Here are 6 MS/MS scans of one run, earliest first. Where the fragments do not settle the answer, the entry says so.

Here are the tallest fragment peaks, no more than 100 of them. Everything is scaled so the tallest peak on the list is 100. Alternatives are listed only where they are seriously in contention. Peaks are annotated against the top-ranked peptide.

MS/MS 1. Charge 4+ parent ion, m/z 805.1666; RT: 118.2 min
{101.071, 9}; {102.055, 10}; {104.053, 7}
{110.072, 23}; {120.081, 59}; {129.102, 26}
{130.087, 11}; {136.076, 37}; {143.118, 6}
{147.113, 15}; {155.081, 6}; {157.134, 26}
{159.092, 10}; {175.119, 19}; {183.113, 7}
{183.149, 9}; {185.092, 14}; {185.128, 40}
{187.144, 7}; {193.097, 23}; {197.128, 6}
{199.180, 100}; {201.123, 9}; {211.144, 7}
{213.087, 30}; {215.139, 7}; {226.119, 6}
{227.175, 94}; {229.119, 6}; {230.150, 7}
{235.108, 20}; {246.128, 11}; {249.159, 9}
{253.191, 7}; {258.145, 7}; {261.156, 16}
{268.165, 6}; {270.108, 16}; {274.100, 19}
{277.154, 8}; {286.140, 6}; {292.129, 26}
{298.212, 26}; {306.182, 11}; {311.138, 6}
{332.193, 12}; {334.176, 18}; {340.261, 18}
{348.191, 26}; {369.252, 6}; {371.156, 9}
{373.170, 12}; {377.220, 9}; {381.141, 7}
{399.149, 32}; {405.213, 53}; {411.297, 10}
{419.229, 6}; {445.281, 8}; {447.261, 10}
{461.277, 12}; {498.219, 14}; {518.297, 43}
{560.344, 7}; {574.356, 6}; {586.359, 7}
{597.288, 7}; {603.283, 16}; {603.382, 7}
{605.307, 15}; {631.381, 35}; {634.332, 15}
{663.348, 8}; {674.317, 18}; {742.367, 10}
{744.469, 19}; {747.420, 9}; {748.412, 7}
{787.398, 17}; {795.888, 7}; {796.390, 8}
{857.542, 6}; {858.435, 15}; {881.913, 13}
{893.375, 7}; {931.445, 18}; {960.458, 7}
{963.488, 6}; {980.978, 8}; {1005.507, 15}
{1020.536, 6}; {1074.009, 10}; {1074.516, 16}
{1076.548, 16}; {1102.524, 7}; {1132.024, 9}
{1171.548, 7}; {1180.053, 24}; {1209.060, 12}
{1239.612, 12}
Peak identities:
- y1 +K, 147.113
- y3 +NS, 348.191
- y4 +G, 405.213
- y5 +L, 518.297
- y6 +I, 631.381
- y7 +L, 744.469
- y8 +I, 857.542
- b2 +TK, 230.150
- b15^2+, 881.913
- b21^2+, 1180.053
- y1-H2O, 129.102
- y1-NH3, 130.087
- b21-NH3^2+, 1171.548
- internal PAG, 226.119
- internal GEV, 286.140
- internal ILI, 340.261
- internal SFIL, 461.277
- imm E, 102.055
- imm M, 104.053
- imm H, 110.072
- imm F, 120.081
- imm Y, 136.076
Peptide candidates:
1. TKMAKMIGEVMTMFYPAGHSFILILGNSK selected as M+2 (90%)
Mods: none; Intensity explained: 30%; Measured neutral mass: 3216.637 Da (M+2 peak)

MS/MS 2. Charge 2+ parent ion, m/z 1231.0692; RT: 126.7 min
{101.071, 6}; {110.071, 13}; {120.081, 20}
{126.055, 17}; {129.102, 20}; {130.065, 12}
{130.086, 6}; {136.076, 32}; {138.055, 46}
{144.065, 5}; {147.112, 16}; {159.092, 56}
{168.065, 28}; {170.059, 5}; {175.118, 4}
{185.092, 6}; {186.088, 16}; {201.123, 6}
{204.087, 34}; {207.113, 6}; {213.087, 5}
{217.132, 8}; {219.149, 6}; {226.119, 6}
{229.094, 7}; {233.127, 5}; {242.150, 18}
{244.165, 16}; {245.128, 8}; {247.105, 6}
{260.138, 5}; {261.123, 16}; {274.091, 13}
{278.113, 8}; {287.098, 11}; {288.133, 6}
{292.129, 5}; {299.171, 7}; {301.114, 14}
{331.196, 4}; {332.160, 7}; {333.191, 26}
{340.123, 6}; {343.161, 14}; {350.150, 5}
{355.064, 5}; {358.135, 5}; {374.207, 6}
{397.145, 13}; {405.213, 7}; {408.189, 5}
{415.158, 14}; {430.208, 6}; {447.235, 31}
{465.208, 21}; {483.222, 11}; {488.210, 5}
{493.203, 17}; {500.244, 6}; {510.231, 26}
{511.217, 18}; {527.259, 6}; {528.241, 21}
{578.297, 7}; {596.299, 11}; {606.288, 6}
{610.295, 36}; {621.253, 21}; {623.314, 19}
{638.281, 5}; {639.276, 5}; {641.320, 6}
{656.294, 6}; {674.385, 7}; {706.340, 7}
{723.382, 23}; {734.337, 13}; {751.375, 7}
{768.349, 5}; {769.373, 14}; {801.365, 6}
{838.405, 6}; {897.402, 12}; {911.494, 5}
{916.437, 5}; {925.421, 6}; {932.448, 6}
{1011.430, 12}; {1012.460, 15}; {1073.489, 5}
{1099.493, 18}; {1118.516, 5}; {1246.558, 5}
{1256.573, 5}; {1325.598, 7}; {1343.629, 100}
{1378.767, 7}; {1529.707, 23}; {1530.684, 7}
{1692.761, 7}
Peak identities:
- y1 +K, 147.112
- y2 +W, 333.191
- y3 +N, 447.235
- y4 +Y, 610.295
- y5 +L, 723.382
- y6 +D, 838.405
- y8 +SS, 1012.460
- y9 +S, 1099.493
- y10 +F, 1246.558
- y11 +P, 1343.629
- y12 +W, 1529.707
- y13 +Y, 1692.761
- b4, 343.161
- b6 +GQ, 528.241
- b7 +L, 641.320
- b8 +Q, 769.373
- b9 +Y, 932.448
- b10 +W, 1118.516
- y1-H2O, 129.102
- y1-NH3, 130.086
- y3-NH3, 430.208
- y11-H2O, 1325.598
- b6-H2O, 510.231
- b6-NH3, 511.217
- b7-H2O, 623.314
- b8-H2O, 751.375
- a6, 500.244
- internal GQ, 186.088
- internal PF-CO, 217.132
- internal QL, 242.150
- internal PF, 245.128
- internal YN, 278.113
- internal GGN(+0.98)G, 287.098
- internal QY, 292.129
- internal GQL, 299.171
- internal N(+0.98)GQ, 301.114
- internal PFS, 332.160
- internal YW, 350.150
- internal GN(+0.98)GQ, 358.135
- internal LQY, 405.213
- internal PFSSSD, 621.253
- imm Q, 101.071
- imm F, 120.081
- imm Y, 136.076
- imm W, 159.092
Peptide candidates:
1. LGGN(+0.98)GQLQYWPFSSSDLYNWK (99%)
Mods: deamidation on N4; Intensity explained: 58%; Measured neutral mass: 2460.124 Da

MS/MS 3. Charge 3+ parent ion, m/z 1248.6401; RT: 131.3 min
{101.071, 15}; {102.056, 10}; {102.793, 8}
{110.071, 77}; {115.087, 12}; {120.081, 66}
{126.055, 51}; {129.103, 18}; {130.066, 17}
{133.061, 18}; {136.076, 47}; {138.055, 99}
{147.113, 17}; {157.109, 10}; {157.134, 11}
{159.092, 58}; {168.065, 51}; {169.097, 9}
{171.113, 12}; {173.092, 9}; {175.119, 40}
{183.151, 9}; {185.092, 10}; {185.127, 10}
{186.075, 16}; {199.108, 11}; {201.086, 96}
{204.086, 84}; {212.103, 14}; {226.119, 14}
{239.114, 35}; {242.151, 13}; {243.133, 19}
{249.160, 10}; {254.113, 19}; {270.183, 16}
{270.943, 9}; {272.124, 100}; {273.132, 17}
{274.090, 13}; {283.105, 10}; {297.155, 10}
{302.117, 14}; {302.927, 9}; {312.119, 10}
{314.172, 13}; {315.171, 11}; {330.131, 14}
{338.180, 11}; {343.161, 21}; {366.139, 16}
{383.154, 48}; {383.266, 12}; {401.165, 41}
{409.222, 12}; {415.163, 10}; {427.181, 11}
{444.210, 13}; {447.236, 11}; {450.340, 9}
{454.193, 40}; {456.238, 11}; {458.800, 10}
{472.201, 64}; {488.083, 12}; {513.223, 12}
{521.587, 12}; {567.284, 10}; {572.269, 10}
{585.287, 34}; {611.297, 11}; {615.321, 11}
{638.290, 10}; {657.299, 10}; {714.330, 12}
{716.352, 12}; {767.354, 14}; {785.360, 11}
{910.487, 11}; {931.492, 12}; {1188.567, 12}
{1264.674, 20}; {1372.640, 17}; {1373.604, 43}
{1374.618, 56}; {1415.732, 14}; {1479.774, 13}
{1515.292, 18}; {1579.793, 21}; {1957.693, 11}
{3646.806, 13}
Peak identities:
- y1 +R, 175.119
- y17^2+, 931.492
- y23^2+, 1264.674
- b2 +EA, 201.086
- b3 +A, 272.124
- b4 +E, 401.165
- b5 +A, 472.201
- b6 +I, 585.287
- b7 +E, 714.330
- b8 +A, 785.360
- y1-H2O, 157.109
- b3-H2O, 254.113
- b4-H2O, 383.154
- b5-H2O, 454.193
- b8-H2O, 767.354
- a1, 102.056
- a2, 173.092
- a5, 444.210
- internal AAV, 242.151
- internal EAE-H2O, 312.119
- internal EAI, 314.172
- internal EAE, 330.131
- internal LHS, 338.180
- internal AAEA, 343.161
- imm H, 110.071
- imm F, 120.081
- imm Y, 136.076
Peptide candidates:
1. EAAEAIEAEGATAPLTELLHSRNEGVATYAAAVLFR selected as M+2 (55%)
2. EAAEAIEAEGATAPLTELLHSRN(+0.98)EGVATYAAAVLFR selected as M+1 (35%)
Deamidation and a 13C precursor both add about 1 Da.
Measured neutral mass: 3742.898 Da (M+2 peak)

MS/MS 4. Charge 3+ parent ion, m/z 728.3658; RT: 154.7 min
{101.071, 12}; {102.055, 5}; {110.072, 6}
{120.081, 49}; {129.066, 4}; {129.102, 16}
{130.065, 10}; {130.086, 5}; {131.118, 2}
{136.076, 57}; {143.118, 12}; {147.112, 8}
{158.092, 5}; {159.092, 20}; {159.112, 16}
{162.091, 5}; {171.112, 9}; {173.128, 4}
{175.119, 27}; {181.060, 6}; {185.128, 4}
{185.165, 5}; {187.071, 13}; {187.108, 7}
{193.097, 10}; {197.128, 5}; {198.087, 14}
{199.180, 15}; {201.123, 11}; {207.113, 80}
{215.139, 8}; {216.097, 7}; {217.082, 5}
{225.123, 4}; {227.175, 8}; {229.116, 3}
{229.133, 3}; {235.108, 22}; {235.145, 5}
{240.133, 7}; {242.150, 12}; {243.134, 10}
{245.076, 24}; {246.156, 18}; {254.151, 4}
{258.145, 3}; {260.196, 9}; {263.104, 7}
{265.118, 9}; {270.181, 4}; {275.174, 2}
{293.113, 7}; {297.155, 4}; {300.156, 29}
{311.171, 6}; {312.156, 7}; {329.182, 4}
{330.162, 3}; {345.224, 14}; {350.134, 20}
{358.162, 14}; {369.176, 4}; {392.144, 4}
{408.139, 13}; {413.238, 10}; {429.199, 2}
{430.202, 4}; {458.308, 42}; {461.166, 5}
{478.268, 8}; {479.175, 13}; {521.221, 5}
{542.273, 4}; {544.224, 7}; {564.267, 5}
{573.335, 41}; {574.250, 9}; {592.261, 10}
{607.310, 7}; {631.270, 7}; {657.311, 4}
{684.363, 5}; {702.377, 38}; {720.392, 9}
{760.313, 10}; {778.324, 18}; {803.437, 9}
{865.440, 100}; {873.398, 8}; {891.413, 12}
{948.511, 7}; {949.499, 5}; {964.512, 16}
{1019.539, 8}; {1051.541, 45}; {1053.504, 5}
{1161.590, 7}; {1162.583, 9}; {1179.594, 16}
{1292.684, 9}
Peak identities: -
Peptide candidates: no reliable match
Measured neutral mass: 2182.076 Da

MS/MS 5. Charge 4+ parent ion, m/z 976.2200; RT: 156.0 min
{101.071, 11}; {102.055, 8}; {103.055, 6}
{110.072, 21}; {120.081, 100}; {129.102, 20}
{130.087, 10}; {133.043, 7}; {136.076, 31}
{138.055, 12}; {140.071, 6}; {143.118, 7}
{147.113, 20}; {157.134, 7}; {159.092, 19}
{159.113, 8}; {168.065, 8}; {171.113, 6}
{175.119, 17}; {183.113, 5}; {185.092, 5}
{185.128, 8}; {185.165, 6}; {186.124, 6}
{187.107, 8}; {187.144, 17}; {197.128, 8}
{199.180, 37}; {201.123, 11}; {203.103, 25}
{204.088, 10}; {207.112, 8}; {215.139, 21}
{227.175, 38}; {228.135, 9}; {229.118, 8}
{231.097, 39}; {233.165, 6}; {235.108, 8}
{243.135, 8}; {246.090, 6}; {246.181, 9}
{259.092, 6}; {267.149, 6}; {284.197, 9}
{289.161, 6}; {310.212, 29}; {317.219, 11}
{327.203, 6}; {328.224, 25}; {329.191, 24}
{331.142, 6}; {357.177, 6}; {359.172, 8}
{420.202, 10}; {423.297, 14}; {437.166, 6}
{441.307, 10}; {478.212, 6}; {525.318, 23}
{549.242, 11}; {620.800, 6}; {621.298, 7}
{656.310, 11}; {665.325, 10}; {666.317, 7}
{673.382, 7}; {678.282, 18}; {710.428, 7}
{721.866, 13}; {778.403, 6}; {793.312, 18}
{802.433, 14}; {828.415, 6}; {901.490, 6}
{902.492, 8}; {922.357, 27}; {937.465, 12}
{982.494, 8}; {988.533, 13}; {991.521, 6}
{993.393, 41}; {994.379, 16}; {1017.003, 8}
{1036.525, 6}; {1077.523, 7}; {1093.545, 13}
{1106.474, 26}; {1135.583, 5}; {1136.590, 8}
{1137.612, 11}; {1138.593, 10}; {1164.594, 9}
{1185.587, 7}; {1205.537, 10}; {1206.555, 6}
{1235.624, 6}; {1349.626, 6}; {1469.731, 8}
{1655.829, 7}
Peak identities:
- y1 +R, 175.119
- y2 +N, 289.161
- y3 +M, 420.202
- y4 +E, 549.242
- y5 +E, 678.282
- y6 +D, 793.312
- y7 +E, 922.357
- y8 +A, 993.393
- y9 +L, 1106.474
- y10 +V, 1205.537
- b11^2+, 665.325
- b12^2+ +I, 721.866
- b13^2+ +I, 778.403
- b17^2+, 1017.003
- b27^3+, 1036.525
- b10-H2O^2+, 620.800
- b10-NH3^2+, 621.298
- b11-H2O^2+, 656.310
- internal VAL, 284.197
- internal C(+57.02)VA, 331.142
- internal SAYD, 437.166
- internal FC(+57.02)VA, 478.212
- imm E, 102.055
- imm H, 110.072
- imm F, 120.081
- imm C(cam), 133.043
- imm Y, 136.076
- imm W, 159.092
Peptide candidates:
1. KWIHC(+57.02)FEGVTAIIFC(+57.02)VALSAYDLVLAEDEEMNR selected as M+2 (90%)
Mods: carbamidomethylation on C5 and carbamidomethylation on C15; Intensity explained: 36%; Measured neutral mass: 3900.851 Da (M+2 peak)

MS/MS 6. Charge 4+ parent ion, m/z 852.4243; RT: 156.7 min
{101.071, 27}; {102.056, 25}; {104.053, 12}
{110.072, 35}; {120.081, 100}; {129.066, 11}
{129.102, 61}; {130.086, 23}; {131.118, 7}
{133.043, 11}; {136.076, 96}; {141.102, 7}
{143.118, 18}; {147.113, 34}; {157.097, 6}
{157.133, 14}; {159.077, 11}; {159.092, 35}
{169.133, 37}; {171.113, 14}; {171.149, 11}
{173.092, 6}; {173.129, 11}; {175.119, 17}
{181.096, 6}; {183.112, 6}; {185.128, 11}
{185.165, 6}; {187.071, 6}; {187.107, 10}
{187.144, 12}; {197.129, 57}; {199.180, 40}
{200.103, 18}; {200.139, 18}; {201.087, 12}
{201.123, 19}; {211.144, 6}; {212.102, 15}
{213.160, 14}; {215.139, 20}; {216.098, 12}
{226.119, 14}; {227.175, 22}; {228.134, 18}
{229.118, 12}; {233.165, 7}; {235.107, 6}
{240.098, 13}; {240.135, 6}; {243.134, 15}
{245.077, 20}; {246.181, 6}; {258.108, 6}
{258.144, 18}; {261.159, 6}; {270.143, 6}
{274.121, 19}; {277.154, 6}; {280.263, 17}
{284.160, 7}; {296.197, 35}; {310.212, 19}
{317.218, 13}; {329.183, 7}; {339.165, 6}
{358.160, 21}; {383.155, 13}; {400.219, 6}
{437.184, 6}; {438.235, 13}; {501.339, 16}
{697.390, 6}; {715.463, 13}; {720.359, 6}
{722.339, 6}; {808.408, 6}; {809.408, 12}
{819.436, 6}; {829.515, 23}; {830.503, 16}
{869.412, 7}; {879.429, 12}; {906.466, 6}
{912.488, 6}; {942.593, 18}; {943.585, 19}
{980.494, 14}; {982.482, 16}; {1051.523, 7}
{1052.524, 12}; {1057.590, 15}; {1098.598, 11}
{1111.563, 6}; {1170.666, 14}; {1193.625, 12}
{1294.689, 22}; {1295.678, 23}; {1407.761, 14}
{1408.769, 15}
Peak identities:
- y1 +K, 147.113
- y3 +YQ, 438.235
- y9, 1098.598
- b6, 697.390
- y1-H2O, 129.102
- y1-NH3, 130.086
- y2-NH3, 258.144
- b2-NH3, 240.098
- b3-NH3, 339.165
- a1, 101.071
- imm E, 102.056
- imm C(cam), 133.043
- imm Y, 136.076
Peptide candidates:
1. QQVLDLLTSYLDELSVAGEC(+57.02)AAEYLALYQK selected as M+3 (25%)
2. Q(+0.98)QVLDLLTSYLDELSVAGEC(+57.02)AAEYLALYQK selected as M+2 (20%)
3. QQ(+0.98)VLDLLTSYLDELSVAGEC(+57.02)AAEYLALYQK selected as M+2 (15%)
4. anything else (40%)
Deamidation and a 13C precursor both add about 1 Da.
Measured neutral mass: 3405.668 Da (M+3 peak)

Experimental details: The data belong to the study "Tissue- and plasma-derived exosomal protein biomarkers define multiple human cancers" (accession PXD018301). Species in the dataset: Homo sapiens and Mus musculus. Recorded for this sample: strain: Pan02 (pancreatic cancer cell line); material: exosomes from cell culture supernatant; extract: sequential ultracentrifugation, tryptic digest. The sample was digested using trypsin. Acquired with HCD fragmentation.